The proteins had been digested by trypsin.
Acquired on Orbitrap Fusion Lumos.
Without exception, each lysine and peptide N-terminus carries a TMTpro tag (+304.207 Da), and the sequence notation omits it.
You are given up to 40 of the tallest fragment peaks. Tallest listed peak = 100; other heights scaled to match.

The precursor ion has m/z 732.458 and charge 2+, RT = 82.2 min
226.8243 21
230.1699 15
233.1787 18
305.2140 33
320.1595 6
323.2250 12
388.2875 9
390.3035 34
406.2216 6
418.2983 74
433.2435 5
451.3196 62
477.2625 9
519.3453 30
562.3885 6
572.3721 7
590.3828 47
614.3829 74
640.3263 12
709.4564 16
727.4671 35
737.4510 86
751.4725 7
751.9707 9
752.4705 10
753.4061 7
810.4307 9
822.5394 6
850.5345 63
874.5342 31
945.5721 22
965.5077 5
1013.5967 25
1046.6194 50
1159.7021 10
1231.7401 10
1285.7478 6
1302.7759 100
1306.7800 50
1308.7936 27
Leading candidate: ITAFIYK (prob. 99%)
Intensity explained: 67%
Bond coverage: 6 of 6
Order not shown by the fragments: none
Fragment annotation: 305.2140: tag ion, 320.1595: int. TAF, 390.3035: a1, 418.2983: b1, 433.2435: int. TAFI, 451.3196: y1, 519.3453: b2, 562.3885: a3, 572.3721: b3-H2O, 590.3828: b3, 614.3829: y2, 709.4564: y3-H2O, 727.4671: y3, 737.4510: b4, 822.5394: a5, 850.5345: b5, 874.5342: y4, 945.5721: y5, 1013.5967: b6, 1046.6194: y6